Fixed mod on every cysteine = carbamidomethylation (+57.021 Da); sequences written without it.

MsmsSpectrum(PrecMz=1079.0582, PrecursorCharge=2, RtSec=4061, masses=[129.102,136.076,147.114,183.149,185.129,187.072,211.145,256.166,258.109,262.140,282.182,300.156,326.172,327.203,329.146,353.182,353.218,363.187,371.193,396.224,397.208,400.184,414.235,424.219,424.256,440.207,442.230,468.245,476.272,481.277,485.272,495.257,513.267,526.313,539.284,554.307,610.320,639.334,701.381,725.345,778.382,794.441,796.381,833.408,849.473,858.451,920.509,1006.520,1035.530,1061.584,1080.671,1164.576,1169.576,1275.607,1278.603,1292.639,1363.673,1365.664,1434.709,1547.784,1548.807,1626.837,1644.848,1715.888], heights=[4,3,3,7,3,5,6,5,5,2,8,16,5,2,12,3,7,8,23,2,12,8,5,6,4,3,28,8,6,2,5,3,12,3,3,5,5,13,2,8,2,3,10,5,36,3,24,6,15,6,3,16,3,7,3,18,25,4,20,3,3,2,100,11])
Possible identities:
- DALAAAPLAAQEDAPIYLTDK [99%]
Mods: none
Matched intensity: 85%
Bond coverage: 18 of 20
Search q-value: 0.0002
Peptide ends: one end was not made by the enzyme
Fragment ions:
m/z 129.102: y1-H2O
m/z 136.076: imm. Y
m/z 147.114: y1
m/z 183.149: PL-CO internal
m/z 185.129: AL internal
m/z 187.072: b2
m/z 211.145: PL internal
m/z 256.166: ALA internal
m/z 258.109: QE internal
m/z 262.140: y2
m/z 282.182: APL internal
m/z 300.156: b3
m/z 327.203: ALAA internal
m/z 329.146: AQE internal
m/z 353.182: b4-H2O
m/z 353.218: AAPL internal
m/z 363.187: y3
m/z 371.193: b4
m/z 397.208: DAPI internal
m/z 400.184: AAQE internal
m/z 414.235: a5
m/z 424.219: b5-H2O
m/z 442.230: b5
m/z 476.272: y4
m/z 481.277: PLAAQ internal
m/z 485.272: a6
m/z 495.257: b6-H2O
m/z 513.267: b6
m/z 610.320: b7
m/z 639.334: y5
m/z 794.441: b9
m/z 849.473: y7
m/z 858.451: y16^2+
m/z 920.509: y8
m/z 1035.530: y9
m/z 1164.576: y10
m/z 1275.607: y11-NH3
m/z 1292.639: y11
m/z 1363.673: y12
m/z 1434.709: y13
m/z 1547.784: y14
m/z 1626.837: y15-H2O
m/z 1644.848: y15
m/z 1715.888: y16

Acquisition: Proteins were subjected to digestion with trypsin. Instrument: Orbitrap Exploris 480.